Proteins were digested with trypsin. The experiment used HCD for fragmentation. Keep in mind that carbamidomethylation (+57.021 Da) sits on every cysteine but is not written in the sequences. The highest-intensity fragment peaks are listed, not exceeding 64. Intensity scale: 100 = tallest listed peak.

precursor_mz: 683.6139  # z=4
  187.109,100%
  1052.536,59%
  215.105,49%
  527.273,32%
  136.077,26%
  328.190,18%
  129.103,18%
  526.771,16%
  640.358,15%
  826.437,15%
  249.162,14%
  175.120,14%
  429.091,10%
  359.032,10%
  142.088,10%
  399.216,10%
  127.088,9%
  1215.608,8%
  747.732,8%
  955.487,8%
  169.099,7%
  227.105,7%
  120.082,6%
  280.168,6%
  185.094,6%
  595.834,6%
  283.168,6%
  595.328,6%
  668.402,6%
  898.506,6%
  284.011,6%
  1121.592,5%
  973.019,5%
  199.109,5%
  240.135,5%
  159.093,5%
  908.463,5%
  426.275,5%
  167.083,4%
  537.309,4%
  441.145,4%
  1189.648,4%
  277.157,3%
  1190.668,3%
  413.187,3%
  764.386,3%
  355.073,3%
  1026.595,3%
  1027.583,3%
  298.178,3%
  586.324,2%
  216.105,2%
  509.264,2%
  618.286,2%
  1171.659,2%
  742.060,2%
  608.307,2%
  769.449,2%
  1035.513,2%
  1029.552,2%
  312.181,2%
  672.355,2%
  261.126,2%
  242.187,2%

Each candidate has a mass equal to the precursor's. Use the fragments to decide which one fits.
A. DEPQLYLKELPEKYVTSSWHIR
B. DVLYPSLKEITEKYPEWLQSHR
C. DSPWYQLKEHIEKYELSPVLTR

The answer is B. Series b and y, matched ions: 1 for A, 16 for B and 1 for C.

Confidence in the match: almost certain
Interpreted peaks: 136.077 [Y immonium]; 159.093 [W immonium]; 167.083 [int. PS-H2O]; 175.120 [y1+]; 185.094 [int. PS]; 187.109 [a2+]; 199.109 [int. PE-CO]; 215.105 [b2+]; 227.105 [int. PE]; 242.187 [int. LK]; 249.162 [int. LY-CO]; 261.126 [int. YP]; 277.157 [int. LY]; 280.168 [int. PSL-H2O]; 298.178 [int. PSL]; 312.181 [y2+]; 328.190 [b3+]; 399.216 [y3+]; 413.187 [int. PEW]; 426.275 [int. PSLK]; 509.264 [y4-H2O+]; 526.771 [y8++]; 527.273 [y4+]; 608.307 [y9++]; 640.358 [y5+]; 668.402 [int. PSLKEI]; 672.355 [y10++]; 747.732 [y18+++]; 826.437 [y6+]; 898.506 [b8-H2O+]; 908.463 [y14++]; 955.487 [y7+]; 1035.513 [y8-NH3+]; 1052.536 [y8+]; 1215.608 [y9+]